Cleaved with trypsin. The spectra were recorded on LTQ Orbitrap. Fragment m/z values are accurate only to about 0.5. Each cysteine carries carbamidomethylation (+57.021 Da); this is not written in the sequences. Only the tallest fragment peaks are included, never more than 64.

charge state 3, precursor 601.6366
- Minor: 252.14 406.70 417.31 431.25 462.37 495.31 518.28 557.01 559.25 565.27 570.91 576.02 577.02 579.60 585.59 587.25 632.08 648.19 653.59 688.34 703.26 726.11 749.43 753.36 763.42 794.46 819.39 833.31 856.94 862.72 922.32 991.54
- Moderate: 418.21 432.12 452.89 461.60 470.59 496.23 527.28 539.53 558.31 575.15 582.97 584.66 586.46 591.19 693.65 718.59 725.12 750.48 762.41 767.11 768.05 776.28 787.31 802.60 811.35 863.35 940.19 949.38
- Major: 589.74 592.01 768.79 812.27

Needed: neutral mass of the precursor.
In daltons, 1801.888, from (m/z − 1.00728) × 3.

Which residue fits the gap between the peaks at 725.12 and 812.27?
The gap is 87.15, which matches serine (S), residue mass 87.03.

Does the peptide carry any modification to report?
Yes, specifically a heavy SILAC label on K1 and a heavy SILAC label on R15.

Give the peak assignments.
252.14 is y2 | 725.12 is y6 | 812.27 is y7 | 406.70 is y7(2+) | 940.19 is y8 | 470.59 is y8(2+) | 527.28 is y9(2+) | 693.65 is y11(2+) | 417.31 is b4 | 750.48 is b6 | 863.35 is b7 | 432.12 is b7(2+) | 991.54 is b8 | 718.59 is b12(2+) | 776.28 is b13(2+) | 496.23 is y4 or b8(2+) | 726.11 is y6+i

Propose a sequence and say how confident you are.
K[+6.0201]NPAWFLQSDNEDAR[+6.0201]
Est. probability: 0.99

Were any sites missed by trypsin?
Zero.

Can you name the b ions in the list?
b4, b6, b7, b8, b12 and b13.

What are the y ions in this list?
y2, y6, y7, y8, y9 and y11.